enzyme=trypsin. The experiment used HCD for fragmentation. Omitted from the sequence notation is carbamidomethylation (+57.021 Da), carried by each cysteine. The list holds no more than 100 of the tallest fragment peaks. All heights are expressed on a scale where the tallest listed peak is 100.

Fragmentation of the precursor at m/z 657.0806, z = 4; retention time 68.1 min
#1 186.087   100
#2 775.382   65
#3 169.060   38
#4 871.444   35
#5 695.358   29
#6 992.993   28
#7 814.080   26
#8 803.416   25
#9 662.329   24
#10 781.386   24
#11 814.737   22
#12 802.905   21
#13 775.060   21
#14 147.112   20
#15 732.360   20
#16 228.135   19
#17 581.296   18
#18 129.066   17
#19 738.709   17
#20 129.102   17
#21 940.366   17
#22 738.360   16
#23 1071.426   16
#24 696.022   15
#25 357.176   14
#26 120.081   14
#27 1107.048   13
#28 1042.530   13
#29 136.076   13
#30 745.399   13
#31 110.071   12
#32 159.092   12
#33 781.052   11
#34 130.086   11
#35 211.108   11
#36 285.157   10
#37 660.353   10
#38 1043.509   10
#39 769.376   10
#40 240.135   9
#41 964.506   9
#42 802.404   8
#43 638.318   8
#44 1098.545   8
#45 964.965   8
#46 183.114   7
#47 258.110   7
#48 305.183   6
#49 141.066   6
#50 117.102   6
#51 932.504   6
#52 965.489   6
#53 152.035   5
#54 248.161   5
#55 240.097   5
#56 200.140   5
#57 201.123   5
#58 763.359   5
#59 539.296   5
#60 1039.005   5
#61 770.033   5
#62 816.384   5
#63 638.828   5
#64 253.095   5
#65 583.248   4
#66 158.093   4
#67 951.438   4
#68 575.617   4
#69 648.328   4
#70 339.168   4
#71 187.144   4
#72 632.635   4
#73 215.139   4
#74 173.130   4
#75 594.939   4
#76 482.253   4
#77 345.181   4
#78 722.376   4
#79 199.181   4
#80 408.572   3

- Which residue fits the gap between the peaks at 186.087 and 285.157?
  Subtraction gives 99.070, which matches the residue mass of valine (V) (99.068).

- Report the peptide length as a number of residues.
  25 residues long.

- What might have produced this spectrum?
  GQVQEVGWHDVAGWLGRGGSMLGTK (secure)

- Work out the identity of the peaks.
  147.112 y1, 248.161 y2, 305.183 y3, 482.253 y10++, 660.353 y13++, 745.399 y15++, 802.905 y16++, 871.444 y17++, 581.296 y17+++, 992.993 y19++, 662.329 y19+++, 1042.530 y20++, 695.358 y20+++, 1107.048 y21++, 738.360 y21+++, 781.052 y22+++, 814.080 y23+++, 186.087 b2, 285.157 b3, 1039.005 b20++, 129.102 y1-H2O, 130.086 y1-NH3, 201.123 y4-NH3++, 732.360 y8-H2O, 1098.545 y21-NH3++, 169.060 b2-NH3, 158.093 a2, 129.066 internal AG, 200.140 internal QV-CO, 228.135 internal QV, 240.097 internal QE-H2O, 253.095 internal HD, 258.110 internal QE, 339.168 internal VQE-H2O, 357.176 internal VQE, 110.071 Imm-H, 159.092 Imm-W, 781.386 y22+++ 13C

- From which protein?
  ATP-dependent 6-phosphofructokinase, liver type (PFKL, P17858, Homo sapiens), residues 445 to 469; the same sequence is also encoded elsewhere (other genes: 1).

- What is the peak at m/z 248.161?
  The ion y2 gives the peak at m/z 248.161; it corresponds to the last 2 residues (TK), charge 1+.

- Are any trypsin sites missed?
  1 altogether: after R17.

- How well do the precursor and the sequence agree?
  By calculation the m/z is 657.0802, which means an error of +0.6 ppm.